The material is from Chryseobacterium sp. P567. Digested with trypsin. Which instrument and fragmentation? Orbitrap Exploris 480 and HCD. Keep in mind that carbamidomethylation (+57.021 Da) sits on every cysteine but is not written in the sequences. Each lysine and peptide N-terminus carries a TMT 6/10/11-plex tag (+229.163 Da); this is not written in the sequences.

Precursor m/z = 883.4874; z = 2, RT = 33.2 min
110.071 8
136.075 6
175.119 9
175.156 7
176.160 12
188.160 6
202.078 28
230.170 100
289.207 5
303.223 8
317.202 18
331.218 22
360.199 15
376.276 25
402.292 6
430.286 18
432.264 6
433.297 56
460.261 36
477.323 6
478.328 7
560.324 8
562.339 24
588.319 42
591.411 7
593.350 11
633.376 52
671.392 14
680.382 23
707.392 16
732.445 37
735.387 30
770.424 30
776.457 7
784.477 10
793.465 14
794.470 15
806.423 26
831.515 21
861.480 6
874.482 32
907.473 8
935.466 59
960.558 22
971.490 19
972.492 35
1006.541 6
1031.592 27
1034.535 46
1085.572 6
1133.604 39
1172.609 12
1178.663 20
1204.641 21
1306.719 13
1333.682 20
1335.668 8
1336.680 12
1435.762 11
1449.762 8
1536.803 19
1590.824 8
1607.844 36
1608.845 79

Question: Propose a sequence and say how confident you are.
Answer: TEQFAEVVAEGK, probability 99%

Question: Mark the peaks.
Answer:
  230.170 intact tag
  303.223 a1+
  331.218 b1+
  376.276 y1+
  432.264 a2+
  433.297 y2+
  460.261 b2+
  560.324 a3+
  562.339 y3+
  588.319 b3+
  633.376 y4+
  707.392 a4+
  732.445 y5+
  735.387 b4+
  806.423 b5+
  831.515 y6+
  874.482 prec-H2O++
  907.473 a6+
  935.466 b6+
  960.558 y7+
  1006.541 a7+
  1031.592 y8+
  1034.535 b7+
  1133.604 b8+
  1178.663 y9+
  1204.641 b9+
  1306.719 y10+
  1333.682 b10+
  1435.762 y11+

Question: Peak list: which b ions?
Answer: b1, b2, b3, b4, b5, b6, b7, b8, b9 and b10.

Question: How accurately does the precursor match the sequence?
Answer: Taking 883.4905 as the calculated m/z, the error equals -3.5 ppm.

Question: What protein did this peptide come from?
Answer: Uncharacterized protein (EU348_22070, A0A411DTS3, Chryseobacterium indologenes), residues 137 to 148.